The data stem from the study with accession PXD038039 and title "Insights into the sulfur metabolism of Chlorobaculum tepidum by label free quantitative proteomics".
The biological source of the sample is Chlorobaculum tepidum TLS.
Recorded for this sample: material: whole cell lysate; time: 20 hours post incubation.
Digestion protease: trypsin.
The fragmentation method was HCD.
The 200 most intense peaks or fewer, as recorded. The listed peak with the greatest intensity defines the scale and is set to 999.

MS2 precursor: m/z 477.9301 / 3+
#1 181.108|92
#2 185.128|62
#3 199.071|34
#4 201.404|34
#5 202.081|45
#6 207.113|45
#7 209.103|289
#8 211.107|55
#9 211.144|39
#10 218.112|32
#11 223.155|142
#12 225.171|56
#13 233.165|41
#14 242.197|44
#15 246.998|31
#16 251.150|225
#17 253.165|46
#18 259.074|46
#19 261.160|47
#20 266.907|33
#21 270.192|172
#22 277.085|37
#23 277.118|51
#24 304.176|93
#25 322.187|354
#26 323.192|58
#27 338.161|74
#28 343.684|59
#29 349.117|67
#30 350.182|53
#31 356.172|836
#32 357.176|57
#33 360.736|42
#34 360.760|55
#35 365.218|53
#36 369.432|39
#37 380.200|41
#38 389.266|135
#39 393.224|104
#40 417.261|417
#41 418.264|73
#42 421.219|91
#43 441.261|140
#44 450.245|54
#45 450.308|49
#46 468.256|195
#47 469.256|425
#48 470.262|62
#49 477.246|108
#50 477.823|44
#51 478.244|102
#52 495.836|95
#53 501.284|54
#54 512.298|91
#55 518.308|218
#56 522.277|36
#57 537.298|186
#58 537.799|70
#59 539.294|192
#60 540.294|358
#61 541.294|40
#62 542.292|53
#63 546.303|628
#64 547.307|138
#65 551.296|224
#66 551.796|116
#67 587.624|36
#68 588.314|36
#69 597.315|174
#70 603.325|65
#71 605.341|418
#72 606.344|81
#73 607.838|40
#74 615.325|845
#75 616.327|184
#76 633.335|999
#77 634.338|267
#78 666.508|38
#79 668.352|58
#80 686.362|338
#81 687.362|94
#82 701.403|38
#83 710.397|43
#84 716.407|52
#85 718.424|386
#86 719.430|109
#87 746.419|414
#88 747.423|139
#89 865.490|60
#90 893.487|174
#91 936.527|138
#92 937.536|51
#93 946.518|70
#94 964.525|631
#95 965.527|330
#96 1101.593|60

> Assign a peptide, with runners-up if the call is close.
{"RLFESLFAHLAGA": "99%"}

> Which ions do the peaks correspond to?
633.335 b5+ | 615.325 b5-H2O+ | 356.172 int. FAH | 964.525 b8+ | 546.303 b4+ | 469.256 int. LFAH | 605.341 a5+ | 417.261 b3+ | 746.419 b6+ | 718.424 a6+ | 322.187 int. AHL | 686.362 y7+ | 965.527 b8+ isotope | 209.103 int. AH | 634.338 b5+ isotope | 251.150 int. HL | 551.296 b9++ | 518.308 a4+ | 468.256 y5+ | 539.294 y6+ | 616.327 b5-H2O+ isotope | 893.487 b7+ | 270.192 b2+ | 223.155 int. HL-CO | 747.423 b6+ isotope | 936.527 a8+ | 547.307 b4+ isotope | 389.266 a3+ | 551.796 b9++ isotope | 719.430 a6+ isotope | 393.224 int. AHLA | 687.362 y7+ isotope | 181.108 int. AH-CO | 606.344 a5+ isotope | 418.264 b3+ isotope | 946.518 b8-H2O+ | 185.128 int. LA | 470.262 int. LFAH isotope | 865.490 a7+ | 1101.593 b9+ | 343.684 y7++ | 323.192 int. AHL isotope | 357.176 int. FAH isotope | 542.292 b9-H2O++ | 937.536 a8+ isotope | 277.118 int. FE | 261.160 int. LF | 253.165 b2-NH3+ | 242.197 a2+ | 233.165 int. LF-CO | 607.838 b10++ | 218.112 y3+

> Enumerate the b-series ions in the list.
b2, b3, b4, b5, b6, b7, b8, b9 and b10.